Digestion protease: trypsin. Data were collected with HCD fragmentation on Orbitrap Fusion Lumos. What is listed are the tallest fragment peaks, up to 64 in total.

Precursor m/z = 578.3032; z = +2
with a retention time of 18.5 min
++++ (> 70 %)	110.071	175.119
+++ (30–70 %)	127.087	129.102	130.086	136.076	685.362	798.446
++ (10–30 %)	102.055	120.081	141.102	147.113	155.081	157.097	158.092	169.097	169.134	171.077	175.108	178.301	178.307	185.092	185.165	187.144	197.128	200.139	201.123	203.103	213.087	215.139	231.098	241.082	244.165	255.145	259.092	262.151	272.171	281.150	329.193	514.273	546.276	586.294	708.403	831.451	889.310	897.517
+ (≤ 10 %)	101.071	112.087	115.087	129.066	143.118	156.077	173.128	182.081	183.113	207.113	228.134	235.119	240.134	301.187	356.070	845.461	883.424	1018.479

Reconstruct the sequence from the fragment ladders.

Taking the precursor at m/z 578.3032 with its charge of 2+, we get a neutral mass of 1154.592 Da.

The y-ion series, read from the C-terminus, with a start of 19.018 (water plus a proton):
y1 175.119: +156.101 = R
y2 272.171: +97.052 = P
y3 329.193: +57.022 = G
y5 586.294: +257.101 = perhaps A + W, or E + Q (order unknown)
y6 685.362: +99.068 = V
y7 798.446: +113.084 = L/I
y8 897.517: +99.071 = V
Gap from the last y ion to MH+: 258.08 = perhaps E + E

Putting the steps together: [gap 258.08]VLV[gap 257.101]GPR. This is not a full sequence. Any L could be I.

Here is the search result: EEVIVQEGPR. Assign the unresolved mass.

EE accounts for the 258.08 gap (calc. 258.085).
QE accounts for the 257.101 gap (calc. 257.101).
The peptide's calculated mass is 1154.593 Da.

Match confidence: near certain
Peak labels: 175.119: y1, 685.362: y6, 798.446: y7, 259.092: b2, 586.294: y5, 272.171: y2, 329.193: y3, 158.092: y1-17, 231.098: a2, 897.517: y8, 102.055: a1, 255.145: y2-17, 241.082: b2-18, 112.087: imm R-17, 101.071: imm Q